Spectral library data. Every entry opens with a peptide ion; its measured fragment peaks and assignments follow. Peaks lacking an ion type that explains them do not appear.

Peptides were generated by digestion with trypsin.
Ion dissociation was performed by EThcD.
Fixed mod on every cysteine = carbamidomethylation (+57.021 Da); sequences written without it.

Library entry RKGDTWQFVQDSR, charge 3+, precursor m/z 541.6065
174.135: 31 "c1"
359.250: 67 "c3"
474.277: 57 "c4"
588.286: 34 "z5"
735.354: 100 "z6"
751.370: 32 "y6"
761.403: 33 "c6"
863.414: 39 "z7"
889.462: 72 "c7"
1049.489: 31 "z8"
1135.606: 35 "c9"
1150.538: 48 "z9"
1263.646: 27 "c10"
1265.561: 70 "z10"
1322.580: 32 "z11"
1378.682: 34 "c11"
1450.681: 67 "z12"
1465.704: 39 "c12"
1466.692: 43 "y12"
Match confidence: 99%

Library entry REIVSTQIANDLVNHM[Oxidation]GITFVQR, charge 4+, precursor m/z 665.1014
303.177: 19 "y2"
464.266: 17 "b8++"
499.785: 15 "b9++"
533.295: 20 "z4"
602.362: 14 "c5"
650.361: 24 "y5"
660.846: 26 "parent-NH3++++"
661.098: 24 "parent-NH3++++ isotope"
670.014: 30 "b18+++"
854.460: 41 "c15++"
865.935: 14 "y15++"
951.484: 20 "z8"
978.498: 15 "z17++"
1004.515: 18 "b18++"
1013.030: 16 "c18++"
1029.020: 14 "z18++"
1029.521: 21 "z18++ isotope"
1037.028: 17 "y18++"
1063.554: 41 "c19++"
1086.555: 28 "y9-H2O"
1122.069: 17 "z20++"
1178.611: 23 "z21++"
1201.580: 12 "y10-NH3"
1243.135: 34 "z22++"
1250.650: 100 "c22++"
Match confidence: 99%

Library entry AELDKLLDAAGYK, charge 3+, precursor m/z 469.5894
131.094: 5 "z1"
147.113: 3 "y1"
173.092: 14 "a2"
201.087: 44 "b2"
294.157: 3 "z2"
310.176: 7 "y2"
312.653: 3 "y6++"
314.171: 10 "b3"
331.197: 8 "c3"
367.197: 9 "y3"
392.234: 6 "b7++"
422.216: 34 "z4"
438.235: 8 "y4"
446.224: 13 "c4"
449.748: 3 "b8++"
450.249: 3 "b8++ isotope"
463.586: 10 "parent-H2O+++"
485.266: 3 "b9++"
493.253: 37 "z5"
509.272: 8 "y5"
520.785: 4 "b10++"
547.297: 13 "y10++"
574.318: 20 "c5"
595.830: 5 "z11++"
603.840: 100 "y11++"
606.291: 3 "y6-H2O"
608.279: 21 "z6"
624.298: 14 "y6"
639.340: 5 "c12++"
660.352: 46 "z12++"
668.362: 3 "y12++"
670.377: 7 "b6"
721.364: 10 "z7"
737.383: 3 "y7"
783.458: 2 "b7"
800.487: 28 "c7"
834.447: 17 "z8"
850.464: 2 "y8"
915.513: 39 "c8"
962.541: 20 "z9"
986.550: 45 "c9"
1057.587: 8 "c10"
1077.568: 22 "z10"
1114.608: 24 "c11"
1190.652: 14 "z11"
1277.671: 38 "c12"
1320.702: 7 "z12+H"
Match confidence: 99%